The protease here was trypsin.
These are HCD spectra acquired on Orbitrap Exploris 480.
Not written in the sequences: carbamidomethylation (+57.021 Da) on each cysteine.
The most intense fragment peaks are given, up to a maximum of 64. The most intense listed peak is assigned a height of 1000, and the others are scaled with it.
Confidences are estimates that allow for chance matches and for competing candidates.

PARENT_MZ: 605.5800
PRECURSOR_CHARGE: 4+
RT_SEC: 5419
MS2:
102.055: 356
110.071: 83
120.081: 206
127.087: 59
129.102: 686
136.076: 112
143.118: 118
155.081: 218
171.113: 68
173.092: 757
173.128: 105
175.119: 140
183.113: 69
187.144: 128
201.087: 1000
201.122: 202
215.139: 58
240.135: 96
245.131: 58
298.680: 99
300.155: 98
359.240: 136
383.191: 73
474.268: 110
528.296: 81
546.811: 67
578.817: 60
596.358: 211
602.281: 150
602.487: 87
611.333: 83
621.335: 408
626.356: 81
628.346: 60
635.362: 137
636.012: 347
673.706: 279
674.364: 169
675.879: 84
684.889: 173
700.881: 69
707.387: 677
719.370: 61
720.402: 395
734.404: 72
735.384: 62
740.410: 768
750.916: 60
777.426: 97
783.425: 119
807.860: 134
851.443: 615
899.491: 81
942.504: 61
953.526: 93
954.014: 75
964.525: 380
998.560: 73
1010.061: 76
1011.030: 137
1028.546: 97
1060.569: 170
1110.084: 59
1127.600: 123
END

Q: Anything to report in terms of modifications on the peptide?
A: No, there is none to report.

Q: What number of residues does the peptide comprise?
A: Peptide length = 21 residues.

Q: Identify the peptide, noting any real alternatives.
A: AEVTLGTRQLEEKLMVFDLAR 0.99

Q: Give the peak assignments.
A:
immonium E	102.055
immonium F	120.081
internal LG-CO	143.118
internal LG	171.113
a2	173.092
internal VT-CO	173.128
y1	175.119
internal VT-H2O	183.113
internal TL-CO	187.144
b2	201.087
internal VT	201.122
internal TL	215.139
internal LM	245.131
b3	300.155
y3	359.240
b4-H2O	383.191
y4	474.268
y9^2+	546.811
y10^2+	611.333
y5	621.335
y16^3+	636.012
y17^3+	673.706
y18^3+	707.387
y6	720.402
y19^3+	740.410
y20^3+	783.425
y7	851.443
y8	964.525
y17^2+	1010.061
y18^2+	1060.569

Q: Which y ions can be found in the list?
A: y1, y3, y4, y5, y6, y7, y8, y9, y10, y16, y17, y18, y19 and y20.

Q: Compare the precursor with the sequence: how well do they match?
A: The calculated m/z equals 605.5808; accordingly, the error equals -1.3 ppm.

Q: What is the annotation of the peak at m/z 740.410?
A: Ion y19^3+ is the peak at m/z 740.410: the last 19 residues (VTLGTRQLEEKLMVFDLAR), charge 3+.

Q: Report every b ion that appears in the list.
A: b2 and b3.